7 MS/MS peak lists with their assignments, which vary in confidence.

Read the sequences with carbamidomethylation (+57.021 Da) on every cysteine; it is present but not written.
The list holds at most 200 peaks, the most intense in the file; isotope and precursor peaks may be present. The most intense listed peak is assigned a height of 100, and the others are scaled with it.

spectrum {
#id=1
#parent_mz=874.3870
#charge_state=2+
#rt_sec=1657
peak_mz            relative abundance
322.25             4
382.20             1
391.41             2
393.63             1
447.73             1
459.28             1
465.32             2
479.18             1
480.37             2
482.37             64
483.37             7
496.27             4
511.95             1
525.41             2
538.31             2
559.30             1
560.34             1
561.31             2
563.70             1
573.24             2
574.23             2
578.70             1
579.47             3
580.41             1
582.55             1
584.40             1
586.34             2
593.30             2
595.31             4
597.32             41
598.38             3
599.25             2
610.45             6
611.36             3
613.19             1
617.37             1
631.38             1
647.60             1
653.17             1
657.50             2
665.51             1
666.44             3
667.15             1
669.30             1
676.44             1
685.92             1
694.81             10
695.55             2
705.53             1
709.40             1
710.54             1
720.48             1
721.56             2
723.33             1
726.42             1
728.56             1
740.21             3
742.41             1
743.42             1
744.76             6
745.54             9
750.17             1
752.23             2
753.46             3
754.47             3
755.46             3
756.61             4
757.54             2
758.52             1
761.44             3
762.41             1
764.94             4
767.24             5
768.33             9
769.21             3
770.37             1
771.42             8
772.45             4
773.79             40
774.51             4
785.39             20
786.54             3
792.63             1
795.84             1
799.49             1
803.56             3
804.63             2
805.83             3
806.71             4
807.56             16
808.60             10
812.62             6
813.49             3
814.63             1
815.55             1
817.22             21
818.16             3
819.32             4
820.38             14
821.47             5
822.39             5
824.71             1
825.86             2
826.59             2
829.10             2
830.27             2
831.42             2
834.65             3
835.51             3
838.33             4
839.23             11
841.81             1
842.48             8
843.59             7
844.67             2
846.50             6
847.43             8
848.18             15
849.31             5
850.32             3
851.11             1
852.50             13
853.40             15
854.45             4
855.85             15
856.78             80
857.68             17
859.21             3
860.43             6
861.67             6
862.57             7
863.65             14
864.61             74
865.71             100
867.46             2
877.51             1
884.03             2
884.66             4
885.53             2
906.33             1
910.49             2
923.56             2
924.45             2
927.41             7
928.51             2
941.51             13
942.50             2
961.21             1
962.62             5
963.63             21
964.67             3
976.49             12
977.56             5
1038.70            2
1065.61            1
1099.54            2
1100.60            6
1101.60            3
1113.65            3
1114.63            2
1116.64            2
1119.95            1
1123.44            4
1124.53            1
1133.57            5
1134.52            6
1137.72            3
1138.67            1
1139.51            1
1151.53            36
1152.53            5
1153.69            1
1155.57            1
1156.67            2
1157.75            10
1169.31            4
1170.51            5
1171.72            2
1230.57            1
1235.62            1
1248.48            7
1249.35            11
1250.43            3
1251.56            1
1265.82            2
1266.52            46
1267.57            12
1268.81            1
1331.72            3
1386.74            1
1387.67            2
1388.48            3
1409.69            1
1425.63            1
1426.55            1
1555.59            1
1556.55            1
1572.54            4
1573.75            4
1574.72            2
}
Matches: none found
Precursor neutral mass: 1746.759 Da

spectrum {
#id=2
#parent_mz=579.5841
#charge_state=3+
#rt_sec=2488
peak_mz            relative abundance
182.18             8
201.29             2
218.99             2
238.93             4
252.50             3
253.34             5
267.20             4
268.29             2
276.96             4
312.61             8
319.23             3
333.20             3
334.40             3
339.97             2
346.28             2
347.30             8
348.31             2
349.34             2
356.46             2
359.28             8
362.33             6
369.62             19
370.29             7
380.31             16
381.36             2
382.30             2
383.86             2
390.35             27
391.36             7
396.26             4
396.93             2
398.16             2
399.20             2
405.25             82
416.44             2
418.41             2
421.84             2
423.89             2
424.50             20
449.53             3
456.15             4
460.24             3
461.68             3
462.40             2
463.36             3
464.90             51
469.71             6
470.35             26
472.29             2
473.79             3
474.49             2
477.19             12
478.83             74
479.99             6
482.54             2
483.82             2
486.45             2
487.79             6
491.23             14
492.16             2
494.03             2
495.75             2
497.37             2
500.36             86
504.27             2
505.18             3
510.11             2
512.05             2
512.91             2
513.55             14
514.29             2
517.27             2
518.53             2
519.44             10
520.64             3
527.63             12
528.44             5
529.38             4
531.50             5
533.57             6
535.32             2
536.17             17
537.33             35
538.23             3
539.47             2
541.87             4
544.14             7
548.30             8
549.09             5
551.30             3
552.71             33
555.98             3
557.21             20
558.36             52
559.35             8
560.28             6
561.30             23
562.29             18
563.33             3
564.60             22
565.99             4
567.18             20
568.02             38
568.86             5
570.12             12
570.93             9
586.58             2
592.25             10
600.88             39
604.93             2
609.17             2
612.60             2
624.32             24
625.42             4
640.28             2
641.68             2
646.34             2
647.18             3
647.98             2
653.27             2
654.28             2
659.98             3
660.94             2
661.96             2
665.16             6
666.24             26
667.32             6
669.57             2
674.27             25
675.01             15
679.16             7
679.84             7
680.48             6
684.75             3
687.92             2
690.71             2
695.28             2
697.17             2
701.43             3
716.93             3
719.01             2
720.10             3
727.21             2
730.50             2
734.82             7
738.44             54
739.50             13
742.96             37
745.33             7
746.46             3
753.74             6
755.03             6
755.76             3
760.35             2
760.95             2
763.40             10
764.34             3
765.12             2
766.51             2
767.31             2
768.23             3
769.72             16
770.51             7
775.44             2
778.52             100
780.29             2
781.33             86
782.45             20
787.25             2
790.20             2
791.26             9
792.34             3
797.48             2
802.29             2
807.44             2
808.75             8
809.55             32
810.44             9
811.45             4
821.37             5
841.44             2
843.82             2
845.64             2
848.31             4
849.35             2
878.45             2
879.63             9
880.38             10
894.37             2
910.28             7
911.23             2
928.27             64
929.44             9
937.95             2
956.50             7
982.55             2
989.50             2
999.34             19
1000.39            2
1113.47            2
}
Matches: unknown
Precursor neutral mass: 1735.730 Da

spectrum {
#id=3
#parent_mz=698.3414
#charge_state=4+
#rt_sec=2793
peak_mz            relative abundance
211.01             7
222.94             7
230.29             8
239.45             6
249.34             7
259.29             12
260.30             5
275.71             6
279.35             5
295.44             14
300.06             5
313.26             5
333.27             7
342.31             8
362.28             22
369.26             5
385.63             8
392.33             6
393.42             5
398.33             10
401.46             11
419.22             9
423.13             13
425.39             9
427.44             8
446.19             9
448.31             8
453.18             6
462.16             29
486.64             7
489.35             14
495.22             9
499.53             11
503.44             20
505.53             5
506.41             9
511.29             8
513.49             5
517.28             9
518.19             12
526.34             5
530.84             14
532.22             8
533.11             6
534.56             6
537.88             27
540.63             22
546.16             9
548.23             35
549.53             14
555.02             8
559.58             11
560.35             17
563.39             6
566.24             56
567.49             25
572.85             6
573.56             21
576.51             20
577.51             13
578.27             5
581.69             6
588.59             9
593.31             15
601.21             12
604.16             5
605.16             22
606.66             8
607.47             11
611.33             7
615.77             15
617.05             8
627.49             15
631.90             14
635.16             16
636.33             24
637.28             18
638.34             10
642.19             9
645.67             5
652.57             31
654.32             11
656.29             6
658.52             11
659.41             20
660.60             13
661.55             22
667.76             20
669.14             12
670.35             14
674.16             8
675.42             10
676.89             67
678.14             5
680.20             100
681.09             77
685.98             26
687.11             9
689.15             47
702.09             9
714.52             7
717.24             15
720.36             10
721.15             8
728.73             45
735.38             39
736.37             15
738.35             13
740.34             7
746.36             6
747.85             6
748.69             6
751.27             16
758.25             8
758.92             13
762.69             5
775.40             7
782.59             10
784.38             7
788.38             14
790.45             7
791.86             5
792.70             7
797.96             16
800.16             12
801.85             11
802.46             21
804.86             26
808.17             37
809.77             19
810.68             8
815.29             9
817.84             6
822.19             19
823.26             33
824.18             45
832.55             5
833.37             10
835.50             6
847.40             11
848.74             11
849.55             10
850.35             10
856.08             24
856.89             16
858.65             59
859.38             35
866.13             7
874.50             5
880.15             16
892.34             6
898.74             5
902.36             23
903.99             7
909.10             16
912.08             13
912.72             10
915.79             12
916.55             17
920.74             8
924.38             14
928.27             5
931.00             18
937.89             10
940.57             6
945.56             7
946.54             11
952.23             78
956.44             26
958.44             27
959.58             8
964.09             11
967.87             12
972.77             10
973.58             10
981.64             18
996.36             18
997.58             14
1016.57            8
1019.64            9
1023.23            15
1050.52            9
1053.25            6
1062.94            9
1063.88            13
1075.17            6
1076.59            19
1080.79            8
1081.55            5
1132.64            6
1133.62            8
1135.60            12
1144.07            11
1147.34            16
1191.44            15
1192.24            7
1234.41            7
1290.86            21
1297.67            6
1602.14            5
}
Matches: unknown
Precursor neutral mass: 2789.336 Da

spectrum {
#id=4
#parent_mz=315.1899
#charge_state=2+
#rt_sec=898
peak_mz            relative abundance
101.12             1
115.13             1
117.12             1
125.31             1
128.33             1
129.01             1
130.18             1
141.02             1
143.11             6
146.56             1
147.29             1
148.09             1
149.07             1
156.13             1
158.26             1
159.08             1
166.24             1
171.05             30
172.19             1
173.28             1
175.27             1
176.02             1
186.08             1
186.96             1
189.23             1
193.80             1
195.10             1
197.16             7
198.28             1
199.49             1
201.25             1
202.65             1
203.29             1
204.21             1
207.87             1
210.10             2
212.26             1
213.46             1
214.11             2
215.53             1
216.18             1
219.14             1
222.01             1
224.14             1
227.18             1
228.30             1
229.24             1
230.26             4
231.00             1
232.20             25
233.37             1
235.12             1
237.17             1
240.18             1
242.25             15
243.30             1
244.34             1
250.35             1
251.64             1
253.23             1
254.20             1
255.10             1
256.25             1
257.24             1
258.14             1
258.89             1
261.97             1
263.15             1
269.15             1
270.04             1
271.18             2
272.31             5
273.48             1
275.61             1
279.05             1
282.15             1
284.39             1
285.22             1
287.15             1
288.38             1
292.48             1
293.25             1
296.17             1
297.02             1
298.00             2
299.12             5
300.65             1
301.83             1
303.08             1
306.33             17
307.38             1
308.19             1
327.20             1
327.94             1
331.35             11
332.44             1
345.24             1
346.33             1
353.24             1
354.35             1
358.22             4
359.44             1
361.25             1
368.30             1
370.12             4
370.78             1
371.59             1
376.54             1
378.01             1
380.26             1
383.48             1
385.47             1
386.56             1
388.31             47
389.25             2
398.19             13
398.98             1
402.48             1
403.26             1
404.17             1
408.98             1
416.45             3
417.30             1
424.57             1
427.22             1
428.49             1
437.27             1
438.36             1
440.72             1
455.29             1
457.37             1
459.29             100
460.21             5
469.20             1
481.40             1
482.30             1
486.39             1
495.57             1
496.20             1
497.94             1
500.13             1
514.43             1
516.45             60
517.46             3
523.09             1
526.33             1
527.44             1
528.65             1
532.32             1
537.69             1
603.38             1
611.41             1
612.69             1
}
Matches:
1. LGAGVGR - 90%
Chemical formula: C26H48N10O8; Monoisotopic mass: 628.3657 Da; Share of listed intensity explained: 86%; Precursor neutral mass: 628.365 Da
Assigned peaks: 143.11 [a2], 171.05 [b2], 230.26 [y5²⁺], 232.20 [y2], 242.25 [b3], 299.12 [b4], 306.33 [prec-H2O²⁺], 331.35 [y3], 388.31 [y4], 389.25 [y4 13C], 398.19 [b5], 459.29 [y5], 460.21 [y5 13C], 516.45 [y6], 517.46 [y6 13C]

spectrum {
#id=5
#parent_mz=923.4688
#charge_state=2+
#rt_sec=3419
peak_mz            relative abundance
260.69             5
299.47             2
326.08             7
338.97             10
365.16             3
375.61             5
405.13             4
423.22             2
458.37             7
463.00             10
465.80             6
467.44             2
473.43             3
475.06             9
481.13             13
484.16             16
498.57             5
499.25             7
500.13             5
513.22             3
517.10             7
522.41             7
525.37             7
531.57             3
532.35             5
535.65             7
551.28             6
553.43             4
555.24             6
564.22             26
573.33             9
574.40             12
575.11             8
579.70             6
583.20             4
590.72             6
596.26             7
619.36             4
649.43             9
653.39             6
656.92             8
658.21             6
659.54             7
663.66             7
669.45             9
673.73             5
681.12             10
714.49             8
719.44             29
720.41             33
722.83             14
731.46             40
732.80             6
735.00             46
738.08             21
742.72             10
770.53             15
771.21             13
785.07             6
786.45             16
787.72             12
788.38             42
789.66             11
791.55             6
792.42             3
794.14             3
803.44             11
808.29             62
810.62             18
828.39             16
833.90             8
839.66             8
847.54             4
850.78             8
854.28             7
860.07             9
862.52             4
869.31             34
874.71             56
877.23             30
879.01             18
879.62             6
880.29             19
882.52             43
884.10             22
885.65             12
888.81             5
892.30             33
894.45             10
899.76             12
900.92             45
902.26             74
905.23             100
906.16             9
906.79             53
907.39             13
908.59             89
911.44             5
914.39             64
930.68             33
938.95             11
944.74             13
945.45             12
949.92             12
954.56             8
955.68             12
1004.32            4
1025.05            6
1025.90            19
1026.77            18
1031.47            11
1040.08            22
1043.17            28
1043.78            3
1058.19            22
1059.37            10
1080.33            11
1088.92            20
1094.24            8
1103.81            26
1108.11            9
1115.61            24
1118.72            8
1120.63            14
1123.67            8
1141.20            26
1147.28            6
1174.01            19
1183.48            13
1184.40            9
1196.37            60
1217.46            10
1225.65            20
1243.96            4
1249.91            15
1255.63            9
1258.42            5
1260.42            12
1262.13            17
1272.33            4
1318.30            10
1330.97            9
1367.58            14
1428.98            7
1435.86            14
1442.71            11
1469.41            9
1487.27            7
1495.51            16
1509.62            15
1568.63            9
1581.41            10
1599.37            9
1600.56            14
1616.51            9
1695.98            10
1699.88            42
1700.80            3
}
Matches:
1. DVCEDAIAALGTGDVLVK - 70%
Precursor neutral mass: 1844.923 Da
Assigned peaks: 458.37 [y4], 522.41 [y11²⁺], 573.33 [y5], 619.36 [b5], 714.49 [y7-NH3], 731.46 [y7], 770.53 [y8-H2O], 788.38 [y8], 803.44 [b7], 914.39 [prec-H2O²⁺], 945.45 [b9], 954.56 [y10-H2O], 1043.78 [y11], 1115.61 [b11], 1255.63 [b13-H2O], 1699.88 [b17], 1700.80 [b17 13C]

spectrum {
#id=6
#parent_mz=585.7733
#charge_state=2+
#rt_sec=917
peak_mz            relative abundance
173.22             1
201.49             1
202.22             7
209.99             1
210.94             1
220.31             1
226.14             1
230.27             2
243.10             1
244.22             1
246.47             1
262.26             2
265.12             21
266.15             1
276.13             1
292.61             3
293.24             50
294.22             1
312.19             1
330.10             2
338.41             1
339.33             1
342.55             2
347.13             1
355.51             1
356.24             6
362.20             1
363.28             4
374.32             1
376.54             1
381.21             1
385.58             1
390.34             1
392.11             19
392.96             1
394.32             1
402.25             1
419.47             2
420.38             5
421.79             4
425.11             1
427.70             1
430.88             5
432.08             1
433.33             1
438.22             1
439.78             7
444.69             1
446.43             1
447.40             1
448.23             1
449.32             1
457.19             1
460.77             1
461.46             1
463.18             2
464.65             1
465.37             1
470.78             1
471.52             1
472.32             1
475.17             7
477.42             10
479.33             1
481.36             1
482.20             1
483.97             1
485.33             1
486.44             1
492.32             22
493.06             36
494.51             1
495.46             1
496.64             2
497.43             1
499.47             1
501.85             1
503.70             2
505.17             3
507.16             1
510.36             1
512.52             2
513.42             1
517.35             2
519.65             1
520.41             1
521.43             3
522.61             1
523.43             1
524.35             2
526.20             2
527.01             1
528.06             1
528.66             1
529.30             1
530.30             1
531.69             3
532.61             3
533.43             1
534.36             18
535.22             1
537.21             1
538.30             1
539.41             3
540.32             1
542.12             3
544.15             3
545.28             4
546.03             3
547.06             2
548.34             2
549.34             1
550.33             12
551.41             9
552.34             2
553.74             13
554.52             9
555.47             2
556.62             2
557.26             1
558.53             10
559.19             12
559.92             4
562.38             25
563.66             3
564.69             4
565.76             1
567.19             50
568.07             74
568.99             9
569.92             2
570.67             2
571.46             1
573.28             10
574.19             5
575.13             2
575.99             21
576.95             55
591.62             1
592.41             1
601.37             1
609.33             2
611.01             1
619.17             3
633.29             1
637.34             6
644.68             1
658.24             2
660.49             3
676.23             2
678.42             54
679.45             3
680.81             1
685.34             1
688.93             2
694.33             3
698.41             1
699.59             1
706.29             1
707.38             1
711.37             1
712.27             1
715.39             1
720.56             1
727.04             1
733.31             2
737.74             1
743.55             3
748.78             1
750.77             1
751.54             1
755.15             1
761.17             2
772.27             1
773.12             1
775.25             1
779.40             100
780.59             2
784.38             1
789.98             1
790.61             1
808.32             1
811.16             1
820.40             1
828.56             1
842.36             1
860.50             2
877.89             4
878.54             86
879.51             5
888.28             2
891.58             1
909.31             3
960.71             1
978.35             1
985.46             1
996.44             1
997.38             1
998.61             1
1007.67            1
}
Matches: unknown
Precursor neutral mass: 1169.532 Da

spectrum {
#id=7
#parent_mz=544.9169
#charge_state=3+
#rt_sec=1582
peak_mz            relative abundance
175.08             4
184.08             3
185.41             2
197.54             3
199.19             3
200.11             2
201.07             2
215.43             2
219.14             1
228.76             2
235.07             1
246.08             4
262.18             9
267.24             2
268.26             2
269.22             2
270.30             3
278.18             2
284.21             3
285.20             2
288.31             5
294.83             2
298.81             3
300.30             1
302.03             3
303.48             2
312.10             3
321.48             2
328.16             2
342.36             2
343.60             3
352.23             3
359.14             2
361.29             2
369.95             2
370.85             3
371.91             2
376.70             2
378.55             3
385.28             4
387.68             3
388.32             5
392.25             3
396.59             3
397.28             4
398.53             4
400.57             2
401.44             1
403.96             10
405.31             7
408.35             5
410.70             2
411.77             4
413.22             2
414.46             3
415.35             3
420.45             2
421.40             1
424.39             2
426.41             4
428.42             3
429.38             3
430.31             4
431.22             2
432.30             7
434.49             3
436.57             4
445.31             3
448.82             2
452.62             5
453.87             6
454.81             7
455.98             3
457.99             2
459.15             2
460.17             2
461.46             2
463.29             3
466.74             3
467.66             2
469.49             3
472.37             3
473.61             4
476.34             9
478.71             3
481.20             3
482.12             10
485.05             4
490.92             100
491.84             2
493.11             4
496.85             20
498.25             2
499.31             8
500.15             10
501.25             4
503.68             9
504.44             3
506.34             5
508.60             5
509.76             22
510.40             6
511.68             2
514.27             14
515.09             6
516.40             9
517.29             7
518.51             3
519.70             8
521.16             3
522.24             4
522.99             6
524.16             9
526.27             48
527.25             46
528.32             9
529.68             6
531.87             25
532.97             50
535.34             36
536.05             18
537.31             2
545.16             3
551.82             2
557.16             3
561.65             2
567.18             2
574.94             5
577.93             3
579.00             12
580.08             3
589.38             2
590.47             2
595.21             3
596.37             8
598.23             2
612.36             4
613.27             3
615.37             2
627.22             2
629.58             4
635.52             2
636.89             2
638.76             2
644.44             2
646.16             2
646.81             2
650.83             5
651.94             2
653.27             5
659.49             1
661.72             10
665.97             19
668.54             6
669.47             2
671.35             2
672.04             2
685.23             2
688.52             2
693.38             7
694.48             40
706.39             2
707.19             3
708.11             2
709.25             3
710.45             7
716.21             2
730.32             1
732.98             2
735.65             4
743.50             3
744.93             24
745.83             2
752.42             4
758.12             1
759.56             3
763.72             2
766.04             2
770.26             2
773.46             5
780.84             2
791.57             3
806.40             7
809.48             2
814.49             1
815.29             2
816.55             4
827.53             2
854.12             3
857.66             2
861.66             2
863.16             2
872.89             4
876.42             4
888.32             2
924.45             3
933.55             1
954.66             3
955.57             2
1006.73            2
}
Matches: no reliable match
Precursor neutral mass: 1631.729 Da

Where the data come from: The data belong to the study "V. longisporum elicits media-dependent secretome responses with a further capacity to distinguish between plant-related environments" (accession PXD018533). The sample was prepared from Verticillium longisporum. The protease used was trypsin. Mass spectrometer: LTQ Orbitrap Velos. Fragmentation method: CID. Expect fragment mass errors of up to 0.5 m/z.